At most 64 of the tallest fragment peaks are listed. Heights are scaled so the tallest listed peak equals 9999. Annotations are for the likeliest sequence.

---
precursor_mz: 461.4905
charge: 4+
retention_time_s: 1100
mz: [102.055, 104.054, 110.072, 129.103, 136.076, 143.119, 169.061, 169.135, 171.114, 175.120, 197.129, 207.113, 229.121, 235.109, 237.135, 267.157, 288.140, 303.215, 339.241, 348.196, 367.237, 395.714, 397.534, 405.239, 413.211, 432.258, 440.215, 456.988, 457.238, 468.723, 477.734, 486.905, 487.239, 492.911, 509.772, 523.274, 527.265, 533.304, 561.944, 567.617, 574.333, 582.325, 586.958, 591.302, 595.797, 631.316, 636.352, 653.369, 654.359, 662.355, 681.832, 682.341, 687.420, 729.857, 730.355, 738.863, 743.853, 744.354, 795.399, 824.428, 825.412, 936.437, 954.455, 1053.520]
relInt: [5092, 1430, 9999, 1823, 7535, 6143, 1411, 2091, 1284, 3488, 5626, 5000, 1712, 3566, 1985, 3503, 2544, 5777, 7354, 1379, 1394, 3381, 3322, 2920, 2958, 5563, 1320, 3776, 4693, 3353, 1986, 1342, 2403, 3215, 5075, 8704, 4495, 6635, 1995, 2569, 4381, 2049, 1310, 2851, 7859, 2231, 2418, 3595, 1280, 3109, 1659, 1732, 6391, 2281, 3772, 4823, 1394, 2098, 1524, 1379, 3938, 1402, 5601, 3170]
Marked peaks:
mz,ion
175.120,y1 +R
303.215,y2 +K
432.258,y3 +E
533.304,y4 +T
267.157,y4²⁺
662.355,y5 +E
825.412,y6 +Y
413.211,y6²⁺
954.455,y7 +E
477.734,y7²⁺
1053.520,y8 +V
527.265,y8²⁺
595.797,y9²⁺ +H
397.534,y9³⁺
631.316,y10²⁺ +A
681.832,y11²⁺ +T
738.863,y12²⁺ +N
492.911,y12³⁺
795.399,y13²⁺ +I
171.114,b2 +GI
367.237,b4 +T[Dehydrated]I
582.325,b6 +NT
653.369,b7 +A
395.714,b8²⁺ +H
509.772,b10²⁺ +VE
591.302,b11²⁺ +Y
936.437,y7-H2O
468.723,y7-H2O²⁺
729.857,y12-H2O²⁺
730.355,y12-NH3²⁺
143.119,a2
339.241,a4
456.988,parent-H2O⁴⁺
457.238,parent-NH3⁴⁺
169.135,IT[Dehydrated]-CO internal
197.129,IT[Dehydrated] internal
229.121,VE internal
237.135,HV internal
102.055,Imm-E
110.072,Imm-H
136.076,Imm-Y
Call: GIT[Dehydrated]INTAHVEYETEKR
Reliability: 75%
Next best: GITINT[Dehydrated]AHVEYETEKR (15%)
Same sequence; the site is what is uncertain.
Precursor neutral mass: 1841.933 Da

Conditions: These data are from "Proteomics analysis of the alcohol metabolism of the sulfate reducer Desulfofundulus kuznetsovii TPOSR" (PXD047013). The sample was sourced from Desulfofundulus sp. TPOSR. Recorded for this sample: strain: TPOSR (DSM 110707); genome: GCF_011393055.1; material: cells; treatment: lactate (20 mM) as electron donor; time: mid-exponential phase. Digestion protease: trypsin. The fragmentation method was HCD, and the measurements were made on Orbitrap Exploris 480.